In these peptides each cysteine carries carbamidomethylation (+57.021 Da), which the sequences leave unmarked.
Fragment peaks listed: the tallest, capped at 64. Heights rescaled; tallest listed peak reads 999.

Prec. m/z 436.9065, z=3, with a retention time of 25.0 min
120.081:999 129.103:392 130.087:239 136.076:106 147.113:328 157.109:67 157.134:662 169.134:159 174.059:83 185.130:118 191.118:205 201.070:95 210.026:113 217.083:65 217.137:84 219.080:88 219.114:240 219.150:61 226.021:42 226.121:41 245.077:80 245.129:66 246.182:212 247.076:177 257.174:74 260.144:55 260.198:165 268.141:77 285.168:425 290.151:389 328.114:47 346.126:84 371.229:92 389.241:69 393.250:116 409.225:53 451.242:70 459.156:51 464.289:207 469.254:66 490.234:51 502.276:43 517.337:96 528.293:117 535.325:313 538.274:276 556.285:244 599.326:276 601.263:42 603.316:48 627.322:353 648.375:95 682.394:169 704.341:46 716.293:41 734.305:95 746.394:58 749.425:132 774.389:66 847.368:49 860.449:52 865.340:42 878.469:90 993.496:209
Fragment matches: 120.081 (F immonium) | 129.103 (y1-H2O) | 130.087 (y1-NH3) | 147.113 (y1) | 191.118 (int(AF-CO)) | 219.114 (int(AF)) | 226.121 (int(QP)) | 246.182 (y2) | 257.174 (a2) | 268.141 (b2-NH3) | 285.168 (b2) | 290.151 (int(AFA)) | 393.250 (y3) | 451.242 (b4-H2O) | 464.289 (y4) | 469.254 (b4) | 490.234 (int(PSSAF)) | 528.293 (a5) | 535.325 (y5) | 538.274 (b5-H2O) | 556.285 (b5) | 599.326 (a6) | 627.322 (b6) | 682.394 (y6) | 746.394 (a7) | 774.389 (b7)
Candidate: RQPSSAFAAFVK (secure)
PTMs: none
Molecular formula: C60H93N17O16
Error: -0.7 ppm
Share of listed intensity explained: 61%
Protein match: Complement C3 (C3, P01024)
Taxon: Homo sapiens
Measured neutral mass: 1307.698 Da
Specificity: one end was not made by the enzyme
Residues whose order the peaks leave open: R1-Q2, P3-S4

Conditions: Sample: Homo sapiens. Recorded for this sample: material: serum; clinical group: HLA-conferred type 1 diabetes risk. The proteins were cleaved with trypsin. MS2 spectra: HCD, acquired on Q Exactive HF.